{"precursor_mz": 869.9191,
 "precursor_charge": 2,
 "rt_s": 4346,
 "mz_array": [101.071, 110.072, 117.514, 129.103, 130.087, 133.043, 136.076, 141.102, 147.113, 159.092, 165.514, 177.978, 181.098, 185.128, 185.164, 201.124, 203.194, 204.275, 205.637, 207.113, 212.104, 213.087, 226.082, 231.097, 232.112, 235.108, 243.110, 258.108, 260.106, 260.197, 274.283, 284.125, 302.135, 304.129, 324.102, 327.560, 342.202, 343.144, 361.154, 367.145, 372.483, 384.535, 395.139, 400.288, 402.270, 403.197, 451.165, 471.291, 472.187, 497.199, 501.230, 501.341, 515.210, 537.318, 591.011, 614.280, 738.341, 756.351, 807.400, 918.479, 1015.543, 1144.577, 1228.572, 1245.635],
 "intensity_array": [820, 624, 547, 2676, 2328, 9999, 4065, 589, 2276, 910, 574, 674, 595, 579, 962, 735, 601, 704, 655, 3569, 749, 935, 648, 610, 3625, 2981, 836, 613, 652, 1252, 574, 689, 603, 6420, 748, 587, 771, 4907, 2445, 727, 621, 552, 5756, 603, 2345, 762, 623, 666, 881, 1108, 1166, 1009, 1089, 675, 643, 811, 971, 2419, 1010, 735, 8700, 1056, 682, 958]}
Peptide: AYC[Carbamidomethyl]VTEPSAGSDVAAIK (0.99)
Modifications: carbamidomethylation on C3; Molecular formula: C74H119N19O27S; Calculated monoisotopic mass: 1737.8244 Da; Matched intensity: 58%; Source protein: Medium-chain specific acyl-CoA dehydrogenase, mitochondrial (Acadm, P45952); Location: 157-173; Protein's organism: Mus musculus; Cleavage: one end was not made by the enzyme; Order not shown by the fragments: A1-Y2, P7-D12
Annotated peaks: 147.11 [y1]; 260.20 [y2]; 402.27 [y4]; 501.34 [y5]; 1015.54 [y11]; 1144.58 [y12]; 1245.64 [y13]; 235.11 [b2]; 395.14 [b3]; 129.10 [y1-H2O]; 130.09 [y1-NH3]; 207.11 [a2]; 367.15 [a3]; 284.13 [SDV-H2O internal]; 302.14 [SDV internal]; 343.14 [C[Carbamidomethyl]VT-H2O internal]; 361.15 [C[Carbamidomethyl]VT internal]; 515.21 [PSAGSD internal]; 133.04 [imm. C(cam)]; 136.08 [imm. Y]

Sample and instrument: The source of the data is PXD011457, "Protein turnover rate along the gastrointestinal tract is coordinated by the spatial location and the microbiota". The biological source of the sample is Mus musculus. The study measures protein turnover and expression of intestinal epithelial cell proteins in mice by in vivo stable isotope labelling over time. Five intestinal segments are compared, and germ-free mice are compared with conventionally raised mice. Sample details: fraction: SAX fraction pH 11. Enzymatic digestion was performed using trypsin. Dissociation method: HCD.